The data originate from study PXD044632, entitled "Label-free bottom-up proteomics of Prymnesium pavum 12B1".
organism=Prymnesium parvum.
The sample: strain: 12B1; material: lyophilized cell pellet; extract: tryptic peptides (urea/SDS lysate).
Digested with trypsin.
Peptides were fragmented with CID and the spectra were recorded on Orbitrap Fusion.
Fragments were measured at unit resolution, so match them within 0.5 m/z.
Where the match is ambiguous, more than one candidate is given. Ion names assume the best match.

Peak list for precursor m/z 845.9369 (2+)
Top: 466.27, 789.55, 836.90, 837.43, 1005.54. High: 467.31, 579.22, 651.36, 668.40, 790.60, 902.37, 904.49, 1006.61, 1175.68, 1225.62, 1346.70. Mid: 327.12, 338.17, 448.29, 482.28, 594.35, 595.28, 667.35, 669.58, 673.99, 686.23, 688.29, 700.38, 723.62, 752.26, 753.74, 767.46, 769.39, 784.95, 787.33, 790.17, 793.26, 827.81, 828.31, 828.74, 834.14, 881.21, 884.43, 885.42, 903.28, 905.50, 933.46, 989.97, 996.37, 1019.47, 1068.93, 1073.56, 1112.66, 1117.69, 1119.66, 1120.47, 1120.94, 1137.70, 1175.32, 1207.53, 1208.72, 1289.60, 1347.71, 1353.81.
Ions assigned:
b4-H2O 327.12
y2 338.17
y3-H2O 448.29
y3 466.27
y3 isotope 467.31
b8-H2O 668.40
b8-H2O isotope 669.58
y12++ 673.99
b8 686.23
y13++ 723.62
b9-H2O 769.39
b9 787.33
y6 789.55
prec-H2O++ 836.90
b10-H2O 884.43
b10 902.37
b10 isotope 903.28
y7 904.49
y7 isotope 905.50
y8 1005.54
y8 isotope 1006.61
b12 1112.66
y10 1175.68
b13-H2O 1207.53
b13-H2O isotope 1208.72
b13 1225.62
y11 1289.60
y12 1346.70
y12 isotope 1347.71
b14 1353.81
Ranking:
1. GTSVGNGLTDPLIQYR (almost certain, 99%)
Molecular formula: C73H119N21O25
Species: Prymnesium parvum
Measured neutral mass: 1689.859 Da
Stretches of unproven order: G1-S3, G7-L8, P11-L12, Y15-R16